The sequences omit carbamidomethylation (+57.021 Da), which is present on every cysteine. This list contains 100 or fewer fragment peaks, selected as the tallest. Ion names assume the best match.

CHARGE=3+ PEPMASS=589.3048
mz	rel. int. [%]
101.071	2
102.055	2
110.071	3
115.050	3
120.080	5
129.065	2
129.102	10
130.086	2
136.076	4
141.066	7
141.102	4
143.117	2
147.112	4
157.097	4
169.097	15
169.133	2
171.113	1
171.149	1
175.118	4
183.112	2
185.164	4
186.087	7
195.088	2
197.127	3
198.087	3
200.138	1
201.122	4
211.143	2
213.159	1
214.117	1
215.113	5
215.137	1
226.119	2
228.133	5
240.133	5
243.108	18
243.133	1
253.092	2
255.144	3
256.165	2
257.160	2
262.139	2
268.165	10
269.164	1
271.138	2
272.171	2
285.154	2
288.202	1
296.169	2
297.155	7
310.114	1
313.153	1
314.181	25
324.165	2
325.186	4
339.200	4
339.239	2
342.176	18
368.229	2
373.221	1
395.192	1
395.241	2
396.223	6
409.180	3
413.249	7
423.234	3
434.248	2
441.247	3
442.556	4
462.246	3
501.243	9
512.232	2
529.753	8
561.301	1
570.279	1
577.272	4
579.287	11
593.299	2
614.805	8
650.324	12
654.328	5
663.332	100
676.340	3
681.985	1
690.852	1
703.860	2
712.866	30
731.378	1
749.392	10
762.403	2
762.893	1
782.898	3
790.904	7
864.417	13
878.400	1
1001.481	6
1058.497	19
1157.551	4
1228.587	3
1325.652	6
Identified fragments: y1 +R (175.118) | y2 +P (272.171) | y3 +T (373.221) | y5 +GY (593.299) | y5^2 (297.155) | y6 +G (650.324) | y7 +V (749.392) | y8 +D (864.417) | y9 +H (1001.481) | y9^2 (501.243) | y10 +G (1058.497) | y10^2 (529.753) | y11^2 +V (579.287) | y12^2 +A (614.805) | y13 +P (1325.652) | y13^2 (663.332) | y14^2 +V (712.866) | y15^2 +V (762.403) | y16^2 +G (790.904) | b2 +GG (115.050) | b3 +A (186.087) | b4 +G (243.108) | b5 +V (342.176) | b6 +V (441.247) | y2-NH3 (255.144) | y7-H2O (731.378) | y11-H2O^2 (570.279) | y13-H2O^2 (654.328) | y14-H2O^2 (703.860) | b5-H2O (324.165) | b6-H2O (423.234) | a4 (215.113) | a5 (314.181) | a6 (413.249) | GA-CO internal (101.071) | GA internal (129.065) | GV-CO internal (129.102) | PA-CO internal (141.102) | AV-CO internal (143.117) | GV internal (157.097) | PA internal (169.097) | VP-CO internal (169.133) | AV internal (171.113) | GH internal (195.088) | VP internal (197.127) | VGG internal (214.117) | AGV internal (228.133) | HD internal (253.092) | GVV internal (256.165) | VPA internal (268.165) | GAGV internal (285.154) | GHD internal (310.114) | PAVG internal (325.186) | VGHD internal (409.180) | PAVGH internal (462.246) | PAVGHD internal (577.272) | imm(H) (110.071) | imm(Y) (136.076)
Top hit: GGAGVVPAVGHDVGGYTPR
Probability correct: 99%
Matched intensity: 81%
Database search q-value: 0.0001
Measured neutral mass: 1764.893 Da
Stretches of unproven order: G15-Y16

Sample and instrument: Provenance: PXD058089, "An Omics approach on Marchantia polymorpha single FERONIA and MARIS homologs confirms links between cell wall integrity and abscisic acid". Sample source (organism): Marchantia polymorpha. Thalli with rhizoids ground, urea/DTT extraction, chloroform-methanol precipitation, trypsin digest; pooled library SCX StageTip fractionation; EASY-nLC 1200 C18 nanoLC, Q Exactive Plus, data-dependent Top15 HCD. Recorded for this sample: run type: fraction series; material: thallus with rhizoids; pooled conditions: Tak-1, Tak-2, Mpfer-1, Mpmri-1; extract: strong cation exchange fractionation; fraction: SCX fraction 7. Protein cleavage by trypsin. Instrument = Q Exactive Plus; fragmentation = HCD.